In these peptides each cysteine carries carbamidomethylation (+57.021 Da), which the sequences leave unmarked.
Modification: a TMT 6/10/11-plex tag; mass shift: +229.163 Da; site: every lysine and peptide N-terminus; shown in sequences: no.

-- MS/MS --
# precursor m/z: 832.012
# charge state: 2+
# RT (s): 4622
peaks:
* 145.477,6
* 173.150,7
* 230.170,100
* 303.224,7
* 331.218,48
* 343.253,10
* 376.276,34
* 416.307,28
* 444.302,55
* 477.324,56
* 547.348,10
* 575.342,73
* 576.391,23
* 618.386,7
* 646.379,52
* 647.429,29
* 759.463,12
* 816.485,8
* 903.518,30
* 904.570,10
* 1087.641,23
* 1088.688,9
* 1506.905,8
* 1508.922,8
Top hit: TLMALGSIAVTK
Probability correct: 0.99
Elemental formula: C69[13C]8H137N15[15N]2O20S; Calculated mass: 1662.0156 Da; Share of listed intensity explained: 94%; Protein match: Transgelin (tagln, A0A8M9QHD6); Residues: 133-144; Protein's organism: Danio rerio; Observed mass: 1662.009 Da; Residues whose order the peaks leave open: none
Fragment matches: whole tag (230.170) | a1 (303.224) | b1 (331.218) | y1 (376.276) | a2 (416.307) | b2 (444.302) | y2 (477.324) | a3 (547.348) | b3 (575.342) | y3 (576.391) | a4 (618.386) | b4 (646.379) | y4 (647.429) | b5 (759.463) | b6 (816.485) | b7 (903.518) | y7 (904.570) | b9 (1087.641) | y9 (1088.688)

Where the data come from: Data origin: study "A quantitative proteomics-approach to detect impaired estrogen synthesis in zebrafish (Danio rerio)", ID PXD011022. The sample analysed here came from Danio rerio. Tissue homogenized in urea/thiourea/CHAPS/TEAB; TCEP reduction, iodoacetamide alkylation, overnight trypsin digestion; TMT-6plex labelling and pooling; nanoLC gradient 5–95% acetonitrile, data-dependent acquisition on Q Exactive. Sample details: material: testis; time: 21 days exposure. Digested with trypsin. Instrument of acquisition: Q Exactive.